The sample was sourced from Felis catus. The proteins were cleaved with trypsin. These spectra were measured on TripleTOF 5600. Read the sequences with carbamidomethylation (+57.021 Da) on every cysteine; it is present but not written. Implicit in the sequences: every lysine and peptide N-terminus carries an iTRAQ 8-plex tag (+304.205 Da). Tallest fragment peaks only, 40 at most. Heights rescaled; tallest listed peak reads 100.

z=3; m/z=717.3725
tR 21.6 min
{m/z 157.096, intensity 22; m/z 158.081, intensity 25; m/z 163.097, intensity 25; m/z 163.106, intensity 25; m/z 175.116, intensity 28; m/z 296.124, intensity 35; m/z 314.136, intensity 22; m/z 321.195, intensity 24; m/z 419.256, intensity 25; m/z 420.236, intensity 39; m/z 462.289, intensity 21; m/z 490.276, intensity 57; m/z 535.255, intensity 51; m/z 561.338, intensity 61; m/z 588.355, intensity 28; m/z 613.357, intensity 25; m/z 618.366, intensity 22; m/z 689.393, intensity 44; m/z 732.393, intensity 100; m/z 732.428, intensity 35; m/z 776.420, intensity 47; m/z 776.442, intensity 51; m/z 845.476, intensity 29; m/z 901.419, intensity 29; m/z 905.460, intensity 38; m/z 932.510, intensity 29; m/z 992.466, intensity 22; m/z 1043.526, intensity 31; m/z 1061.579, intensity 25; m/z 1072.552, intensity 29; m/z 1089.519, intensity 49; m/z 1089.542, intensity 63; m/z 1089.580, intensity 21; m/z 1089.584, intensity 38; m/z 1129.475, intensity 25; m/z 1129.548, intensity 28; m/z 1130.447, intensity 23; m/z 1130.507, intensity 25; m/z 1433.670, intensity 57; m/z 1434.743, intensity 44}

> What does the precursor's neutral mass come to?
In daltons, 2149.096, from (m/z − 1.00728) × 3.

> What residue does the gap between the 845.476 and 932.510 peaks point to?
The gap comes to 87.034. The residue that fits is serine (S), residue mass 87.032.

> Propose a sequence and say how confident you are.
NAAGNLSEPSESTGAITAR
Posterior probability: 0.99

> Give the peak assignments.
y1 175.116; internal SEP-H2O 296.124; internal SEP 314.136; b1 419.256; a2 462.289; b3 561.338; y6 588.355; y7 689.393; b5 732.393; y8 776.420; b6 845.476; y9 905.460; b7 932.510; b8-H2O 1043.526; y11 1089.542

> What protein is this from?
Titin (TTN, A0ABI8A553), residues 26824 to 26842.

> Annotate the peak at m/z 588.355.
m/z 588.355 is identified as y6, representing the last 6 residues (GAITAR), charge 1+.

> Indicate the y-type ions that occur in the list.
y1, y6, y7, y8, y9 and y11.

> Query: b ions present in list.
b1, b3, b5, b6 and b7.